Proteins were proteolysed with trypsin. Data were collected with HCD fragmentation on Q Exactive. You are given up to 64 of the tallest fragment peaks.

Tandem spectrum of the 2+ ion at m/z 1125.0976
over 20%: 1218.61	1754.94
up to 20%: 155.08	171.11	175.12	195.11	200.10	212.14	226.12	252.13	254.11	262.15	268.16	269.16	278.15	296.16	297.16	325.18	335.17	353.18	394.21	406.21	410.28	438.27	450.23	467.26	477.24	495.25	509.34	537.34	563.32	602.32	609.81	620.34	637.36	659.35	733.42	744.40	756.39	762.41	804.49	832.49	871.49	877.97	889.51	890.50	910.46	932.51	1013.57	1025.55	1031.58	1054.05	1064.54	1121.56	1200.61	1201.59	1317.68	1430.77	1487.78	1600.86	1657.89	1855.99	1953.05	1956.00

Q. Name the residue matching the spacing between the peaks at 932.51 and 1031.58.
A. gap=99.07; residue=valine (V); residue mass=99.07

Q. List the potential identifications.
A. {"AAGPPTPGLGLVPGPGPGPGPGSVSR": "99%"}

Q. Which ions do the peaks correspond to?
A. 155.08 -> GP internal | 171.11 -> GL internal | 175.12 -> y1 | 195.11 -> PP internal | 200.10 -> b3 | 226.12 -> AGP internal | 252.13 -> GPP internal | 262.15 -> y2 | 268.16 -> PGL internal | 269.16 -> a4 | 278.15 -> PPT-H2O internal | 296.16 -> PPT internal | 297.16 -> b4 | 325.18 -> PGLG internal | 353.18 -> GPPT internal | 394.21 -> b5 | 406.21 -> PGPGP internal | 438.27 -> PGLGL internal | 450.23 -> PPTPG internal | 467.26 -> a6 | 477.24 -> b6-H2O | 495.25 -> b6 | 537.34 -> PGLGLV internal | 563.32 -> PPTPGL internal | 602.32 -> y6 | 609.81 -> y14^2+ | 659.35 -> y7 | 744.40 -> y17^2+ | 756.39 -> y8 | 762.41 -> b9 | 877.97 -> y20^2+ | 910.46 -> y10 | 932.51 -> b11 | 1013.57 -> b12-H2O | 1025.55 -> y23^2+ | 1031.58 -> b12 | 1054.05 -> y24^2+ | 1064.54 -> y12 | 1121.56 -> y13 | 1200.61 -> y14-H2O | 1201.59 -> y14-NH3 | 1218.61 -> y14 | 1317.68 -> y15 | 1430.77 -> y16 | 1487.78 -> y17 | 1600.86 -> y18 | 1657.89 -> y19 | 1754.94 -> y20 | 1855.99 -> y21 | 1953.05 -> y22

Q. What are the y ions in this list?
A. y1, y2, y6, y7, y8, y10, y12, y13, y14, y15, y16, y17, y18, y19, y20, y21, y22, y23 and y24.

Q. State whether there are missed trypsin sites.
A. No, none.